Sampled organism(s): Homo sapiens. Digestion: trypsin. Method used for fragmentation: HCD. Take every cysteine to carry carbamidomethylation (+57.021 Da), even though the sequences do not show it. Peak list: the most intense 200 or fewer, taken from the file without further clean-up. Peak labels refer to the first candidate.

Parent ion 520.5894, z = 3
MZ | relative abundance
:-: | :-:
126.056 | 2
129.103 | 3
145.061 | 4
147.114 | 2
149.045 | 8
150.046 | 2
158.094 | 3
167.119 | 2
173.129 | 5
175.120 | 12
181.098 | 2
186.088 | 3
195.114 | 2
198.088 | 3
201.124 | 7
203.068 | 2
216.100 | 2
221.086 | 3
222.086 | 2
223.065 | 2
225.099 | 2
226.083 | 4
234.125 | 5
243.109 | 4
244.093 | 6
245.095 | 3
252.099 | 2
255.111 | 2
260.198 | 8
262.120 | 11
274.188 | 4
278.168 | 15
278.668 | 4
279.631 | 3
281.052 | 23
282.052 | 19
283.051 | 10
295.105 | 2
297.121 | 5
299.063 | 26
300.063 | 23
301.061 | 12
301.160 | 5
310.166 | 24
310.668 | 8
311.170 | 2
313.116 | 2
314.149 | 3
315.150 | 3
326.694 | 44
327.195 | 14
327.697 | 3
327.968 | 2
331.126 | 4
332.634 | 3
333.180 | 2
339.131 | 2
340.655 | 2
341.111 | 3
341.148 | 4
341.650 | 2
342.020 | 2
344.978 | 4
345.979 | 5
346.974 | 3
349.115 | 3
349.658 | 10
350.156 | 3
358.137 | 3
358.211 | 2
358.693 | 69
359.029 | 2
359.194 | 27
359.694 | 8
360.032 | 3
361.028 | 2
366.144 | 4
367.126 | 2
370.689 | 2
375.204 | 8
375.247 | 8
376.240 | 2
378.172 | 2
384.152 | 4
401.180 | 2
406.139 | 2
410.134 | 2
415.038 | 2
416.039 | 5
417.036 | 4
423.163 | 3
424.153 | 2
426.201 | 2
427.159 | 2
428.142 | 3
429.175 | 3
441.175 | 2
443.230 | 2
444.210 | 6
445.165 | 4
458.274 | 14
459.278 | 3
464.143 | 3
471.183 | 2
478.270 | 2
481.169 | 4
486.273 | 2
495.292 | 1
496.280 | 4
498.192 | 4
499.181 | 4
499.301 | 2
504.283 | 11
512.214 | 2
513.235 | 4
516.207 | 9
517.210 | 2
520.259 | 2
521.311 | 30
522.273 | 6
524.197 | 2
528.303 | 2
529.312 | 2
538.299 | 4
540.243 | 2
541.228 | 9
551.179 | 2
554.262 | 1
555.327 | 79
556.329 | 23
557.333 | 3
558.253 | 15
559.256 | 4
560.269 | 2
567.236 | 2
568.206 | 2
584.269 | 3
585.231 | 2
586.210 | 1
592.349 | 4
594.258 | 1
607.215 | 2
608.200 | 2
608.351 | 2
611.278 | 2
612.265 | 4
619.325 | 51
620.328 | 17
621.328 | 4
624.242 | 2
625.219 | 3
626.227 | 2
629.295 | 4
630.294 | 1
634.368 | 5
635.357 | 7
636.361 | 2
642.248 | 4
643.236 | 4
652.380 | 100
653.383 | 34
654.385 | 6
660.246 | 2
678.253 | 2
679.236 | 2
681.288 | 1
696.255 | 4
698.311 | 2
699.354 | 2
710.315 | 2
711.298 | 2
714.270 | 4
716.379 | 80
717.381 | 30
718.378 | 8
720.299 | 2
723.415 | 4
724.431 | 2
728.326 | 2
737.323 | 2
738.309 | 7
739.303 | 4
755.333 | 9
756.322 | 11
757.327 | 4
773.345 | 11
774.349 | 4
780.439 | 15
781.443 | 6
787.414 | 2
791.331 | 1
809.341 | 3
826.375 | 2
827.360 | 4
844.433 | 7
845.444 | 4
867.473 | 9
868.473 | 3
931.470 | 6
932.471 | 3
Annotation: 175.120 -> y_1, 274.188 -> y_2, 522.273 -> y_4, 619.325 -> y_5, 310.166 -> y_5++, 716.379 -> y_6, 358.693 -> y_6++, 787.414 -> y_7, 844.433 -> y_8, 931.470 -> y_9, 201.124 -> b_2, 444.210 -> b_4, 558.253 -> b_5, 629.295 -> b_6, 773.345 -> b_8, 158.094 -> y_1-NH3, 358.211 -> y_3-NH3, 458.274 -> y_4-CH4SO, 555.327 -> y_5-CH4SO, 278.168 -> y_5-CH4SO++, 301.160 -> y_5-H2O++, 652.380 -> y_6-CH4SO, 699.354 -> y_6-NH3, 326.694 -> y_6-CH4SO++, 723.415 -> y_7-CH4SO, 780.439 -> y_8-CH4SO, 867.473 -> y_9-CH4SO, 426.201 -> b_4-H2O, 540.243 -> b_5-H2O, 541.228 -> b_5-NH3, 611.278 -> b_6-H2O, 612.265 -> b_6-NH3, 698.311 -> b_7-H2O, 755.333 -> b_8-H2O, 756.322 -> b_8-NH3, 826.375 -> b_9-H2O, 827.360 -> b_9-NH3, 173.129 -> a_2, 198.088 -> internal ASG-H2O, 216.100 -> internal ASG, 313.116 -> internal SDQ-H2O, 314.149 -> internal QNA, 331.126 -> internal SDQ, 358.137 -> internal DQN, 401.180 -> internal QNAS, 429.175 -> internal DQNA, 278.668 -> y_5-CH4SO++ M+1, 310.668 -> y_5++ M+1, 311.170 -> y_5++ M+2, 327.195 -> y_6-CH4SO++ M+1, 327.697 -> y_6-CH4SO++ M+2, 359.194 -> y_6++ M+1, 359.694 -> y_6++ M+2, 459.278 -> y_4-CH4SO M+1, 556.329 -> y_5-CH4SO M+1, 557.333 -> y_5-CH4SO M+2, 559.256 -> b_5 M+1, 620.328 -> y_5 M+1, 621.328 -> y_5 M+2, 630.294 -> b_6 M+1, 653.383 -> y_6-CH4SO M+1, 654.385 -> y_6-CH4SO M+2, 717.381 -> y_6 M+1, 718.378 -> y_6 M+2, 757.327 -> b_8-NH3 M+1, 774.349 -> b_8 M+1, 781.443 -> y_8-CH4SO M+1, 845.444 -> y_8 M+1, 868.473 -> y_9-CH4SO M+1, 932.471 -> y_9 M+1
First choice: ISDQNASGAPPM[Oxidation]TVR (confidence 99%)
PTMs: oxidation on M12; Error: +3.5 ppm; Intensity explained: 63%; Protein: TBC1 domain family member 22B (TBC1D22B, Q9NU19); Residues: 167-181; Order taken from the database: I1-S2, D3-Q4, M12-T13